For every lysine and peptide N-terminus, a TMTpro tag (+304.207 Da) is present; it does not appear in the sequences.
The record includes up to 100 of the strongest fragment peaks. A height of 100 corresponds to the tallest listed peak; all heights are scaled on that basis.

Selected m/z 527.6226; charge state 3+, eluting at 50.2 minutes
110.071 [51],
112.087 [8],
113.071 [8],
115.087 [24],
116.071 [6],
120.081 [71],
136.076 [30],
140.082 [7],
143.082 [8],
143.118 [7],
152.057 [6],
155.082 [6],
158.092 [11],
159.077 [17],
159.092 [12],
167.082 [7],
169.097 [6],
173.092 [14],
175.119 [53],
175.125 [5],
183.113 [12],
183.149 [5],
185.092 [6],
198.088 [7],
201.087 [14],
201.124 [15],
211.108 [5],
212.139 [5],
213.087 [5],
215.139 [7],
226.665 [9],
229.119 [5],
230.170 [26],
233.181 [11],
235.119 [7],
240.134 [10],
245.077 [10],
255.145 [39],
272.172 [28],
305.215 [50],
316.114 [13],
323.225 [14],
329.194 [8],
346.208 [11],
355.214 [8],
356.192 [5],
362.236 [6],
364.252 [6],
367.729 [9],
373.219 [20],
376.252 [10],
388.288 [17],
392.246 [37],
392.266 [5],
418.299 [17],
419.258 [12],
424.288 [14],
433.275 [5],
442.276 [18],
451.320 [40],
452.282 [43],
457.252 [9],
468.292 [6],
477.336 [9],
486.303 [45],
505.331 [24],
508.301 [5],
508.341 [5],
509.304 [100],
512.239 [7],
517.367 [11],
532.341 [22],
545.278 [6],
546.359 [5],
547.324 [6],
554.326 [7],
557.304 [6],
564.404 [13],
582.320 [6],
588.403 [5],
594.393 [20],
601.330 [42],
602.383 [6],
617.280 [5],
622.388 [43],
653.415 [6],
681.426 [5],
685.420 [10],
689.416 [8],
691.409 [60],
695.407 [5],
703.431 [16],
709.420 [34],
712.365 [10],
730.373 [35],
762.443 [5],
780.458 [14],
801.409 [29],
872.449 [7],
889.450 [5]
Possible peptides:
1. FGLSAAEDITPR (0.99)
Modifications: only the fixed ones
Elemental formula: C64[13C]7H114N16[15N]2O22
Calculated monoisotopic mass: 1579.8531 Da
Precursor error: -4.5 ppm
Bond coverage: 11 of 11
From protein: Protein PAXX (PAXX, Q9BUH6)
Protein positions: 64-75
Species: Homo sapiens
Order not fixed by the main ion series: none
Peak labels: R-NH3 immonium 112.087; int AA-CO 115.087; F immonium 120.081; int AA 143.082; y1-NH3 158.092; int SA 159.077; int AE-CO 173.092; y1 175.119; int LS-H2O 183.113; int AE 201.087; int LS 201.124; int IT 215.139; int DI 229.119; int ED 245.077; y2-NH3 255.145; y2 272.172; intact tag 305.215; int AED 316.114; y3-NH3 356.192; y3 373.219; a1 424.288; b1 452.282; y4-H2O 468.292; y4 486.303; b2 509.304; a3 594.393; y5 601.330; b3 622.388; a4 681.426; b4-H2O 691.409; b4 709.420; y6-H2O 712.365; y6 730.373; b5-H2O 762.443; b5 780.458; y7 801.409; y8 872.449

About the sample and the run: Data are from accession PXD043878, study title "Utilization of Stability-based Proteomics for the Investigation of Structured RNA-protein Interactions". Sample species: Homo sapiens. Experimental condition: strain: LNCaP; material: nuclear lysate. Enzyme used for proteolysis: trypsin. The fragmentation method was HCD, and the measurements were made on Orbitrap Exploris 480.